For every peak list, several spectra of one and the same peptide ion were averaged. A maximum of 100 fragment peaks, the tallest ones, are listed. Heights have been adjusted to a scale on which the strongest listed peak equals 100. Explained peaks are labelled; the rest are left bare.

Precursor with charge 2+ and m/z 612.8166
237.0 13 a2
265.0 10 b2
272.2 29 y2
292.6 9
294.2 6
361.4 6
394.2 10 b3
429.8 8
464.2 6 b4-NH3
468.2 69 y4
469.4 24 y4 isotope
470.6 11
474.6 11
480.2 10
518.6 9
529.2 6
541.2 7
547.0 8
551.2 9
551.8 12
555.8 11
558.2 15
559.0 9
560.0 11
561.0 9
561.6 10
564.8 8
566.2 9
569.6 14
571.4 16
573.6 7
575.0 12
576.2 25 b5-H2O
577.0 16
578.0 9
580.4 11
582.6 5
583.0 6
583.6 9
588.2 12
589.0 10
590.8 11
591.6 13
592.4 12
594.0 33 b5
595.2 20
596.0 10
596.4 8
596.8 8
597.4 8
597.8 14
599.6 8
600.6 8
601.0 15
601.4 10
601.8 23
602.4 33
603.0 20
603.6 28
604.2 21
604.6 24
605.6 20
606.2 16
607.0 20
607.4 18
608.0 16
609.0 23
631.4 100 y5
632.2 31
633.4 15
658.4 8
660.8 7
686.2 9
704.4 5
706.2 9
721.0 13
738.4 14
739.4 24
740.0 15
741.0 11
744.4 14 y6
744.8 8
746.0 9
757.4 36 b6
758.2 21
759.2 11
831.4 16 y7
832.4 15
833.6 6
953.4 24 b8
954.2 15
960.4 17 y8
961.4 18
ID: TYESLYPVPR
Match confidence: 99%
Calculated monoisotopic mass: 1223.6186 Da | Intensity explained: 30% | Bonds covered: 6 of 9 | Order not shown by the fragments: T1-Y2, P7-V8, P9-R10

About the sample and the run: Species of origin: Danio rerio. Acquired with CID fragmentation. Fragment masses are of low resolution, good to about 0.5 m/z.